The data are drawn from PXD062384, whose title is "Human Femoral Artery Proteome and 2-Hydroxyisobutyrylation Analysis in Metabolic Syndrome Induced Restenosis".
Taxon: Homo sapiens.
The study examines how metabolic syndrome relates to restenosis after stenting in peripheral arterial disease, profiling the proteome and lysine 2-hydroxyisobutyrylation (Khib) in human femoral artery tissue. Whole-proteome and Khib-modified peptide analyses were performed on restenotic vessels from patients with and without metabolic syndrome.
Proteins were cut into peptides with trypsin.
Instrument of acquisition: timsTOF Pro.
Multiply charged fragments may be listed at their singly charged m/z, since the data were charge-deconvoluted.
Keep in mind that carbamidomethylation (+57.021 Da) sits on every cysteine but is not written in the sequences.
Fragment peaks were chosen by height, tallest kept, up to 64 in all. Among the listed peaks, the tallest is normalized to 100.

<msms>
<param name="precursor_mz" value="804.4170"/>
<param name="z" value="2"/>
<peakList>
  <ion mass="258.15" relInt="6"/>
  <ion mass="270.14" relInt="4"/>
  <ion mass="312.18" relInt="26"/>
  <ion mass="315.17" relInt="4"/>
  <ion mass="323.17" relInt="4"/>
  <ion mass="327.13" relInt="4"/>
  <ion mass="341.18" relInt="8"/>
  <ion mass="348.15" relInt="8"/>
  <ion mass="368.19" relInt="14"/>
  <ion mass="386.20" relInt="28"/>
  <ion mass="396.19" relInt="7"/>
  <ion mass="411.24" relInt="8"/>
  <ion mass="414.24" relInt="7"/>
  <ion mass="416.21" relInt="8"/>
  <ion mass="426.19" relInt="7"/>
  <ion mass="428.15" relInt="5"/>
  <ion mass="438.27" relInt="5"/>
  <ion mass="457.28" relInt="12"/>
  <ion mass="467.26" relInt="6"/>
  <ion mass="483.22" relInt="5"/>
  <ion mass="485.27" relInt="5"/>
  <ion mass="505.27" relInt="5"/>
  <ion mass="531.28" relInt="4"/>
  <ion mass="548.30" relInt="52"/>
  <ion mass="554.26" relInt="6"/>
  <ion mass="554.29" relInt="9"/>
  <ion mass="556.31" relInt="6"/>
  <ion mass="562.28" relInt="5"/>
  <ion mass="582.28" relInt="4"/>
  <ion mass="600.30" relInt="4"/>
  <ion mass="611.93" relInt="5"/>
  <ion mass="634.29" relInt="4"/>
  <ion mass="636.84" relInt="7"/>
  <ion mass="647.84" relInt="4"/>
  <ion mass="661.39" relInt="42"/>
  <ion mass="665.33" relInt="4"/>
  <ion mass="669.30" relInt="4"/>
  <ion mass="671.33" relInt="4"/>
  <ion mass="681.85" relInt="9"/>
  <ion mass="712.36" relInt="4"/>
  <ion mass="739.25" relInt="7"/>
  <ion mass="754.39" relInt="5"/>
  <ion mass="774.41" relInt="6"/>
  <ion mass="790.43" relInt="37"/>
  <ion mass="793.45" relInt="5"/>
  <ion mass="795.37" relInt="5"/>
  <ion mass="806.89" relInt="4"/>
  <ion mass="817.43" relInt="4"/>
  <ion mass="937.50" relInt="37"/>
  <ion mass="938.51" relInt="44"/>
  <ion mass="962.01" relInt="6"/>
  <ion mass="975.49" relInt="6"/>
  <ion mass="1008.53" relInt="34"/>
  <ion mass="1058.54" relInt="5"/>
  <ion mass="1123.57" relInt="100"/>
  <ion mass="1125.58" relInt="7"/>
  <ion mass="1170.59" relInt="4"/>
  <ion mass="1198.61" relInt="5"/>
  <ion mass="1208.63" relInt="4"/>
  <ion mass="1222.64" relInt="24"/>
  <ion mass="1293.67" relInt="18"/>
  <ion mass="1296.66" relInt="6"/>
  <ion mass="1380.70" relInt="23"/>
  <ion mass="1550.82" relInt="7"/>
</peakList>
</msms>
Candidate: GGLSAVDAFEIHVHR
Confidence: near certain
PTMs: none | Calculated monoisotopic mass: 1606.8216 Da | Precursor mass error: -1.3 ppm | Intensity explained: 67% | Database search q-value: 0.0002 | Protein's organism: Homo sapiens | Neutral mass: 1606.819 Da
Peaks accounted for: 1123.57 is y9, 548.30 is y4, 661.39 is y5, 790.43 is y6, 937.50 is y7, 1008.53 is y8, 386.20 is b5, 312.18 is y2, 1222.64 is y10, 1380.70 is y12, 1293.67 is y11, 368.19 is b5-18, 681.85 is y12-18^2+, 348.15 is int. AFE, 411.24 is y3, 1550.82 is y14, 467.26 is b6-18, 258.15 is int. GLS, 1296.66 is b13, 485.27 is b6, 562.28 is y9^2+, 531.28 is y4-17, 582.28 is b7-18, 600.30 is b7, 671.33 is b8, 315.17 is b4